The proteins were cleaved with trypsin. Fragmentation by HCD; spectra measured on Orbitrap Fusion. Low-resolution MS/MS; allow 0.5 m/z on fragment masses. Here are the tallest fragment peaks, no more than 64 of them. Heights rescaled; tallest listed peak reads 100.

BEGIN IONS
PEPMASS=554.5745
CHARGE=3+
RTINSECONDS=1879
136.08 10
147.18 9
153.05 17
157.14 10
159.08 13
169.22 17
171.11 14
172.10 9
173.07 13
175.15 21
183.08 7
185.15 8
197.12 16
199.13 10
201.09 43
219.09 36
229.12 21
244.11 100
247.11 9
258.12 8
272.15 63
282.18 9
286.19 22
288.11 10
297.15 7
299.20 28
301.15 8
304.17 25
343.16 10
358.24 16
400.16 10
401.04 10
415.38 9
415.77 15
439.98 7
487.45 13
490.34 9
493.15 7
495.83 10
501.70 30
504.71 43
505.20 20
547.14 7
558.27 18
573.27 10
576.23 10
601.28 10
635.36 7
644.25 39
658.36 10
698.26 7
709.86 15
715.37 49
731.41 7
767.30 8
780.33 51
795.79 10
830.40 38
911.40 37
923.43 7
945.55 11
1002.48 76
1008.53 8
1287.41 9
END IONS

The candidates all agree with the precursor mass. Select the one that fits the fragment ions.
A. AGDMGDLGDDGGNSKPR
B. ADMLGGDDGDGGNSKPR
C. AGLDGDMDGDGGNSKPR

The answer is A.

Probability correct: 99%
Peak identities: 175.15 = y1, 272.15 = y2, 400.16 = y3, 601.28 = y5, 301.15 = y5(2+), 658.36 = y6, 715.37 = y7, 358.24 = y7(2+), 830.40 = y8, 415.77 = y8(2+), 945.55 = y9, 1002.48 = y10, 501.70 = y10(2+), 558.27 = y11(2+), 644.25 = y13(2+), 709.86 = y14(2+), 767.30 = y15(2+), 795.79 = y16(2+), 244.11 = b3, 547.14 = b6, 157.14 = y1-H2O, 698.26 = y7-NH3, 635.36 = y13-H2O(2+)